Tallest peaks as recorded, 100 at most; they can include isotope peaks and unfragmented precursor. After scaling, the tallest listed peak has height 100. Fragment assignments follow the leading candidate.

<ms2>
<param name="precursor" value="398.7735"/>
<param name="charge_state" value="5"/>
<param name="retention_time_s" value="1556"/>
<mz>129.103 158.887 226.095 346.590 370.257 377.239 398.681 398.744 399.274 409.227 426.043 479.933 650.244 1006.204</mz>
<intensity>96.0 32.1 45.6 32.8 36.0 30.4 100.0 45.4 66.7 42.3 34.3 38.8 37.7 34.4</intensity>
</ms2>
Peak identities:
650.244 → y5
Top hit: KVDDSAFWDEFEEC(+57.02)GR (60%)

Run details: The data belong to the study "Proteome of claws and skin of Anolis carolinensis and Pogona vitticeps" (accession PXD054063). The study's record names Anolis carolinensis and Pogona vitticeps. Tissue lysed in urea/thiourea/CHAPSO/DTT at 70 °C, homogenized, reduced, alkylated, SP3 bead cleanup, trypsin/LysC digestion, SPE; nano-LC Ultimate 3000 with Orbitrap Exploris 480 and FAIMS. Proteolytic enzyme: trypsin. Tandem mass spectra were obtained on Orbitrap Exploris 480 by means of HCD fragmentation.